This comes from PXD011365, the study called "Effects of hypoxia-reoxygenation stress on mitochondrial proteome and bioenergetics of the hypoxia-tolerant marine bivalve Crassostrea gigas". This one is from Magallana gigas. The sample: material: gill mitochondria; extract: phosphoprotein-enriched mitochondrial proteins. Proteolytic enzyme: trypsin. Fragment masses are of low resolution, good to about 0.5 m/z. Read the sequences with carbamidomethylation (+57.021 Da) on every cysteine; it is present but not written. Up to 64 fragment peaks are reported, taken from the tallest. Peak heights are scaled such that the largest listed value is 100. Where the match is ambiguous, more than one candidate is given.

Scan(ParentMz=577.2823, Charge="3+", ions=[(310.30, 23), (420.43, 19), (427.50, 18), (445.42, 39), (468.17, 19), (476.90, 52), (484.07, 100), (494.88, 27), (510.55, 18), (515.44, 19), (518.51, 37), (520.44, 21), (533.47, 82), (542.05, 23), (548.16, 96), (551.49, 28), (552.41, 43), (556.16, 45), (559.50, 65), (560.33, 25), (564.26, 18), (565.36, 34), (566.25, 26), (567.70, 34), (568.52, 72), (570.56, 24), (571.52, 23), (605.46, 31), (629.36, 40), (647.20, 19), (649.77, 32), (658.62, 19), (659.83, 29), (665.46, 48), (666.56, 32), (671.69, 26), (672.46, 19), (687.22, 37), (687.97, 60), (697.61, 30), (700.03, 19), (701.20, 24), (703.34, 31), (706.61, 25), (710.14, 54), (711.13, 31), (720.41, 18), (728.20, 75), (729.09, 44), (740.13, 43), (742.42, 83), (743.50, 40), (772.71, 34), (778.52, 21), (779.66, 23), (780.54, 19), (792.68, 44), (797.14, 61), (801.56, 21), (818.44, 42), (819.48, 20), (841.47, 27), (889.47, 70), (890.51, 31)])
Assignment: HNYVDLVADFSHGQK
Confidence: 0.99
Alternatives: none
Mods: none | Formula: C77H112N22O24 | Precursor mass error: +1.8 ppm | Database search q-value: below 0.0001 | Residues whose order the peaks leave open: V4-D5, F10-H12, G13-Q14
Fragment ions: b6 = 742.42, y8 = 889.47, y14(2+) = 797.14, b14(2+) = 792.68, y13(2+) = 740.13, y7 = 818.44, b5 = 629.36, b6 13C = 743.50, y8(2+) = 445.42, y8 13C = 890.51, y6 = 703.34, y10(2+) = 551.49, b7 = 841.47, y9(2+) = 494.88, y7 13C = 819.48, y12(2+) = 658.62, b12(2+) = 700.03